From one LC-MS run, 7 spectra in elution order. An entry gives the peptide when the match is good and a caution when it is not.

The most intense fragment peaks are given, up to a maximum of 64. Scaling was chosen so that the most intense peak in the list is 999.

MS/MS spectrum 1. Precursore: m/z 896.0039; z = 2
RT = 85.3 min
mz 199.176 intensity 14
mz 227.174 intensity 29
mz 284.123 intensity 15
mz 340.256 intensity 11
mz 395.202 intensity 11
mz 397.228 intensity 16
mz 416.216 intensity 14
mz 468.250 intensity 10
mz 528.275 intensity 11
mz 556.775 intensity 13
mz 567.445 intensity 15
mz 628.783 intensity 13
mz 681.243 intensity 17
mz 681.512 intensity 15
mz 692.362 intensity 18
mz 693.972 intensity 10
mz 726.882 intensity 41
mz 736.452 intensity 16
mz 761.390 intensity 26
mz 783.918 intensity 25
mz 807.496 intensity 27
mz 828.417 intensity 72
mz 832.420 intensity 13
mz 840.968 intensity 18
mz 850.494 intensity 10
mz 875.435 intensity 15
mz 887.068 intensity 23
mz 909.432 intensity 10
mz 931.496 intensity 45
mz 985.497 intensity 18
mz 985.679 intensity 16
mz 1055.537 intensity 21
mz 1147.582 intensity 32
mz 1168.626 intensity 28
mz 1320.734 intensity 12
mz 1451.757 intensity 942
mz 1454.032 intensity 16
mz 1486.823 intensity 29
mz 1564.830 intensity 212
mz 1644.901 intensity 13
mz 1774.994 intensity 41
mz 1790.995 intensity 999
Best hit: LLLPGELAK(fo)HAVSEGTK - 90%
Interpreted peaks: 227.174 -> b(2), 284.123 -> int. PGE, 340.256 -> b(3), 395.202 -> int. HAVS, 416.216 -> y(4)-H2O, 528.275 -> y(10) 2+, 736.452 -> b(7), 807.496 -> b(8), 828.417 -> y(8), 1055.537 -> y(10), 1168.626 -> y(11), 1451.757 -> y(14), 1486.823 -> b(14), 1564.830 -> y(15), 1644.901 -> b(16), 1790.995 -> precursor

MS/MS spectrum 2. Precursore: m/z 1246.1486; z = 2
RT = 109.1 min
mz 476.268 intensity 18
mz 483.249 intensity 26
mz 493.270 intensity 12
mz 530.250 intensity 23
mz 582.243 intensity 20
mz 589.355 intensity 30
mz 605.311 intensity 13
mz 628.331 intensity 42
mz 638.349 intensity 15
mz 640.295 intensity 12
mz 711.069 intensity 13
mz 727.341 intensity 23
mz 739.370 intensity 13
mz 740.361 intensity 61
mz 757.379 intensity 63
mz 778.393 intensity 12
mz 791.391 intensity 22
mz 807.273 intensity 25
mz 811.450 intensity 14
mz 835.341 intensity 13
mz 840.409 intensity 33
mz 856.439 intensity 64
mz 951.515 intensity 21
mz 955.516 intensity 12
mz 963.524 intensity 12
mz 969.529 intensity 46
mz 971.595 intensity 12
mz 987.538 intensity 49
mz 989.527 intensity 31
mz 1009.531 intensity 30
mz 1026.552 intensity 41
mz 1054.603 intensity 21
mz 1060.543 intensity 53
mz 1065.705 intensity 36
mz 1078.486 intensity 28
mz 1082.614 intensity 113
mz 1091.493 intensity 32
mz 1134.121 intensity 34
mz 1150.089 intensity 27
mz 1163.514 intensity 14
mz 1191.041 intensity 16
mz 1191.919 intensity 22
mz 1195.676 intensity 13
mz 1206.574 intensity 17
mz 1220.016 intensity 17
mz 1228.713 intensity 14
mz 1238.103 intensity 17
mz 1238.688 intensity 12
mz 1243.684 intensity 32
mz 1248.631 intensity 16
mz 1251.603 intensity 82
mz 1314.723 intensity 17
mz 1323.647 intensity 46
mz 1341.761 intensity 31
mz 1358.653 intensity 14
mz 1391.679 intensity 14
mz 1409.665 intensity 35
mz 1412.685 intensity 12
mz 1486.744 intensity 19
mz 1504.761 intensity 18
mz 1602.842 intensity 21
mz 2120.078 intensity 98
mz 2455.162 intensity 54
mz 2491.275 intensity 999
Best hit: LNSNTQVVLLSATM(diox)PSDVLEVTK - 40%
Interpreted peaks: 476.268 -> y(4), 530.250 -> b(5), 589.355 -> y(5), 640.295 -> b(6)-H2O, 739.370 -> b(7)-H2O, 740.361 -> b(7)-NH3, 757.379 -> b(7), 856.439 -> b(8), 951.515 -> b(9)-H2O, 969.529 -> b(9), 987.538 -> y(9), 1082.614 -> b(10), 1251.603 -> y(11), 1341.761 -> b(13), 1391.679 -> y(13)-H2O, 1409.665 -> y(13), 1486.744 -> b(14)-H2O, 1504.761 -> b(14), 2491.275 -> precursor

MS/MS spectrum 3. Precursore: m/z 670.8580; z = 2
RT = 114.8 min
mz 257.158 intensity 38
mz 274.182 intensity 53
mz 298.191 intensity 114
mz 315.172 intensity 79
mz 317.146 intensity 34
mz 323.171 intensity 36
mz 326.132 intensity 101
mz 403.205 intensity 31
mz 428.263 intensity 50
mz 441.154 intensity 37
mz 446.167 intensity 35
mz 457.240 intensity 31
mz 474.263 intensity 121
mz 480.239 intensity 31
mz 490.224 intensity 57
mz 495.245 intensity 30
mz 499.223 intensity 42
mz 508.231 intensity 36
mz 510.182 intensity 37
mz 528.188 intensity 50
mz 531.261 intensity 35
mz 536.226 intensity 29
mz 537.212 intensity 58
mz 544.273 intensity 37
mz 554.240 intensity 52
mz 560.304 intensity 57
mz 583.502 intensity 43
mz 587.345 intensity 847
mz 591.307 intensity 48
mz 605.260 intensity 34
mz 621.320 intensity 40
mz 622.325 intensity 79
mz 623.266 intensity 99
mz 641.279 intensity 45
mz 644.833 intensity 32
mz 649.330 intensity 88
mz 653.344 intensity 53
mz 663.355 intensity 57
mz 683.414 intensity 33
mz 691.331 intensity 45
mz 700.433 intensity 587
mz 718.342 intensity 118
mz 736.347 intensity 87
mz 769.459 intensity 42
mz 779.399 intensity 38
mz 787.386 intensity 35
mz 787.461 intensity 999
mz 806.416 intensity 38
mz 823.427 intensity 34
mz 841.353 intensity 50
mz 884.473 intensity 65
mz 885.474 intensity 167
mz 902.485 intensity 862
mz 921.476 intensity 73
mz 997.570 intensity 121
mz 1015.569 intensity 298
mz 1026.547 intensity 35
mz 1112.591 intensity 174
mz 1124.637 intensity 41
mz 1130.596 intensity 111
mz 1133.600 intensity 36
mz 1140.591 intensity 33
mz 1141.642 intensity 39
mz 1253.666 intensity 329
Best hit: D(-h2o)LDLDSIIAEVR - 45%; DLD(-h2o)LDSIIAEVR - 45%
Positional isomers that this scan does not fully resolve.
Interpreted peaks (top candidate): 257.158 -> y(2)-NH3, 274.182 -> y(2), 326.132 -> b(3), 457.240 -> y(4)-NH3, 474.263 -> y(4), 536.226 -> b(5)-H2O, 554.240 -> b(5), 587.345 -> y(5), 623.266 -> b(6)-H2O, 641.279 -> b(6), 700.433 -> y(6), 736.347 -> b(7)-H2O, 787.461 -> y(7), 884.473 -> y(8)-H2O, 902.485 -> y(8), 997.570 -> y(9)-H2O, 1015.569 -> y(9), 1112.591 -> y(10)-H2O, 1130.596 -> y(10)

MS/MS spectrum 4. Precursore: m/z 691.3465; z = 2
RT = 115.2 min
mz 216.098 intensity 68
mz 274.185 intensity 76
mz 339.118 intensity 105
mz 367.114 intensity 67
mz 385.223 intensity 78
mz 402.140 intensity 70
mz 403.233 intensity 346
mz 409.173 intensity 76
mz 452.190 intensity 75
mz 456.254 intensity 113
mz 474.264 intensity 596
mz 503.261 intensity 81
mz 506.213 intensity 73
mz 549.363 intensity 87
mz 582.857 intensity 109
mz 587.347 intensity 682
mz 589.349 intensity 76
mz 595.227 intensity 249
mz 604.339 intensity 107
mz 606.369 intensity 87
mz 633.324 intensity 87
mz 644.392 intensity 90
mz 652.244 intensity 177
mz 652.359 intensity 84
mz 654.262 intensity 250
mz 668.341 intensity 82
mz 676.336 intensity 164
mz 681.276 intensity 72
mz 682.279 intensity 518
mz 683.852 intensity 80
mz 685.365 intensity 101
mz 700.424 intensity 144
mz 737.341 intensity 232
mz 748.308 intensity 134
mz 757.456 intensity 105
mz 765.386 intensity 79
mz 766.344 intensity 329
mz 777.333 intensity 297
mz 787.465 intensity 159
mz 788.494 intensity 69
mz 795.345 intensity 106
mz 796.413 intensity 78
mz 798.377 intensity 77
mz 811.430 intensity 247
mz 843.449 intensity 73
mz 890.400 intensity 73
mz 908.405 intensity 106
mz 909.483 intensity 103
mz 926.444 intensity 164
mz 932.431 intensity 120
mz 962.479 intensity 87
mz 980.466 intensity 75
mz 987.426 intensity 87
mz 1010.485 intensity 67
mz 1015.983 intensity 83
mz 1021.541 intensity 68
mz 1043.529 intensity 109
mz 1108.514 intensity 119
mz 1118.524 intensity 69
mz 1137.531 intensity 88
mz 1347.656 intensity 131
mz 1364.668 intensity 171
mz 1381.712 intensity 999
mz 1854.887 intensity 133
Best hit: NLDLDSIIAEVR plus an aluminium ion in place of three protons (+23.958 Da), site not determined - 90%
Interpreted peaks: 274.185 -> y(2), 385.223 -> y(3)-H2O, 403.233 -> y(3), 456.254 -> y(4)-H2O, 474.264 -> y(4), 587.347 -> y(5), 595.227 -> b(5), 700.424 -> y(6), 777.333 -> b(7)-H2O, 787.465 -> y(7), 795.345 -> b(7), 890.400 -> b(8)-H2O, 926.444 -> y(8), 1021.541 -> y(9)-H2O, 1108.514 -> b(10), 1137.531 -> y(10)-NH3

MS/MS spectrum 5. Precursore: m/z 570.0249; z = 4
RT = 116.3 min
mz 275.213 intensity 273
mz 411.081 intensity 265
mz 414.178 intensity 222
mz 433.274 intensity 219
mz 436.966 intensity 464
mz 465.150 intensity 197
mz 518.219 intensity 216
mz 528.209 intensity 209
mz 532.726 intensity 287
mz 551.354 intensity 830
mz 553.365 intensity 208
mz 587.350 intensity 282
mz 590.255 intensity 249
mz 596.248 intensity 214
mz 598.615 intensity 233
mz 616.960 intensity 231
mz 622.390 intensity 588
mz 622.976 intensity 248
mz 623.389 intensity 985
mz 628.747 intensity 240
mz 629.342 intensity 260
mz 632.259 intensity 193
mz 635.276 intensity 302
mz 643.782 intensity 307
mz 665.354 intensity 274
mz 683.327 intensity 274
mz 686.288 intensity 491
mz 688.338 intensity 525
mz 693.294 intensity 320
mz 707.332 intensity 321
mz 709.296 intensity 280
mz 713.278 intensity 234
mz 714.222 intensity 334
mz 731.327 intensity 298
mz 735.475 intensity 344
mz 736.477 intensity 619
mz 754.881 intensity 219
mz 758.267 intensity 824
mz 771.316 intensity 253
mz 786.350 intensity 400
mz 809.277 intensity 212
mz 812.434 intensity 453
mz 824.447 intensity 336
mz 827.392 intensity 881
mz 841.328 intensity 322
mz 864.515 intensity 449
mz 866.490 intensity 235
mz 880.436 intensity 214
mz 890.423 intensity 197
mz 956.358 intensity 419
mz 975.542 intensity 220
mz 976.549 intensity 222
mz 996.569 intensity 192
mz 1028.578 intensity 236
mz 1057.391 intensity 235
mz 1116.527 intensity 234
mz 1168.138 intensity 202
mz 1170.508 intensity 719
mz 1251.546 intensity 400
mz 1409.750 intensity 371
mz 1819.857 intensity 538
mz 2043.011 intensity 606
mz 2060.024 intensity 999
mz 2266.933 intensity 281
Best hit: TDLEM(ox)QIEGLNEELAYLKK with an aluminium ion in place of three protons (+23.958 Da); the site is not settled - 90%
Interpreted peaks: 275.213 -> y(2), 465.150 -> b(4)-H2O, 551.354 -> y(4), 622.390 -> y(5), 735.475 -> y(6), 758.267 -> b(6), 824.447 -> y(14) 2+, 864.515 -> y(7), 975.542 -> y(8)-H2O, 976.549 -> y(8)-NH3, 1057.391 -> b(9), 1170.508 -> b(10)

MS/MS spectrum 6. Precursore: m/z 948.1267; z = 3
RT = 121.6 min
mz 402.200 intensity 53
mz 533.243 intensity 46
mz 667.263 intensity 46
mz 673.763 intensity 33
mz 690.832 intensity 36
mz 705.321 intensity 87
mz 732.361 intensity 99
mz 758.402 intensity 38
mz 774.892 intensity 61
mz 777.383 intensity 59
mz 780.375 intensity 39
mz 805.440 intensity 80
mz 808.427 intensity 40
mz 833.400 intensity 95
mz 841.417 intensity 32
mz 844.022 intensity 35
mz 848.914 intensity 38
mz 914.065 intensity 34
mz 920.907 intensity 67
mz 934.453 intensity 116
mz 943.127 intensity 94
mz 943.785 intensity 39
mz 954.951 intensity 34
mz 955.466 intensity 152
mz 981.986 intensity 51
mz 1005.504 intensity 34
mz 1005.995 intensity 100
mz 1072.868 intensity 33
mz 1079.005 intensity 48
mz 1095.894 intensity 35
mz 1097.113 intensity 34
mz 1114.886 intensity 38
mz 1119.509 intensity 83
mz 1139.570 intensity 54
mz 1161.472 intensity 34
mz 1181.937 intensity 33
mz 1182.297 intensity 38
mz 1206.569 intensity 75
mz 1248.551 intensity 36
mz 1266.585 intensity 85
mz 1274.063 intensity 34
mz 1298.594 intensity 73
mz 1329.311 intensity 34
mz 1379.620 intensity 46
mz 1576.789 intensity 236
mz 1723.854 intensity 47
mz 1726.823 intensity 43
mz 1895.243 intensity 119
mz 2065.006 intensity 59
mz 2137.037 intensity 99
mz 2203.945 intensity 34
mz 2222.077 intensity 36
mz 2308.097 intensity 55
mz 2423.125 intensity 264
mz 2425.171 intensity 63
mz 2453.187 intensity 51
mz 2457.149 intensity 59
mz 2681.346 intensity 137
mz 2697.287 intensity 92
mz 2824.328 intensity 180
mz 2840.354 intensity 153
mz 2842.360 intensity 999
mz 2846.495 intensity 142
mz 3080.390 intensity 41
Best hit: SGPFGQLFRPDNFIFGQTGAGNNW(ox)AK - 35%
Interpreted peaks: 705.321 -> y(6), 732.361 -> b(13) 2+, 780.375 -> b(14)-NH3 2+, 833.400 -> y(8), 934.453 -> y(9), 1005.504 -> b(18) 2+, 1119.509 -> y(11), 1248.551 -> y(12)-H2O, 1266.585 -> y(12), 1576.789 -> b(14), 1723.854 -> b(15), 2423.125 -> b(23), 2842.360 -> precursor

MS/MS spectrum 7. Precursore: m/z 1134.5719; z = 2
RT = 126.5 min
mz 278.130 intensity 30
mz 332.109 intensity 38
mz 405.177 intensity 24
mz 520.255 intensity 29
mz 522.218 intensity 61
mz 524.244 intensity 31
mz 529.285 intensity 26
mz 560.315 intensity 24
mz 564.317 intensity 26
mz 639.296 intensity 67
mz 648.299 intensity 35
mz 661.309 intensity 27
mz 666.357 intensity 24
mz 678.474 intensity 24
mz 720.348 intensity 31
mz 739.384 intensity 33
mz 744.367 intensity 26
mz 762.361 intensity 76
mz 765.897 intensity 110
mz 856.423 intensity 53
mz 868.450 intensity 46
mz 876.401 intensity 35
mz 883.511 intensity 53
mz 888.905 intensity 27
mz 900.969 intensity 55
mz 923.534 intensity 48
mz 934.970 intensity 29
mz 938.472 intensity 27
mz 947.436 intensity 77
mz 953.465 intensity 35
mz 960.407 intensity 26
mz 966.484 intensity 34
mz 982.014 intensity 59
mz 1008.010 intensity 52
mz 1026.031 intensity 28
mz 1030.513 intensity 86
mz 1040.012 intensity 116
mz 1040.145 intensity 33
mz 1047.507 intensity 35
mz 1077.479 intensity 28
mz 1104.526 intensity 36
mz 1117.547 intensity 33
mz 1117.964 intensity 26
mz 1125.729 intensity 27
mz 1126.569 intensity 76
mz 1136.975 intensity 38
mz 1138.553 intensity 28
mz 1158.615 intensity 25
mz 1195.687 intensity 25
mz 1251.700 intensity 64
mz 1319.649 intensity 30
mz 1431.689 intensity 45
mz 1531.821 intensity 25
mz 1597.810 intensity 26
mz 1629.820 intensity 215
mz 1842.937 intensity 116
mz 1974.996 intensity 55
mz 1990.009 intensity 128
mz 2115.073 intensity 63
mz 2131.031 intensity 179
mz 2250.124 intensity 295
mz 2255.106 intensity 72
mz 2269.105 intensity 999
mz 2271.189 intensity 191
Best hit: TAFQEALDAAGDKLVVVDFSAT - 75%
Interpreted peaks: 278.130 -> y(3), 522.218 -> y(5)-H2O, 639.296 -> y(6), 648.299 -> b(6), 720.348 -> y(7)-H2O, 744.367 -> b(7)-NH3, 765.897 -> b(15) 2+, 856.423 -> b(17)-NH3 2+, 876.401 -> b(8), 947.436 -> b(9), 966.484 -> y(19)-NH3 2+, 1030.513 -> b(20)-H2O 2+, 1040.012 -> y(20)-NH3 2+, 1431.689 -> b(14), 1629.820 -> b(16), 2131.031 -> b(21)-H2O

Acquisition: The biological material was derived from Homo sapiens. Recorded for this sample: material: esophageal biopsy. The peptides come from proteins digested with trypsin. Analysis was carried out on timsTOF Pro 2.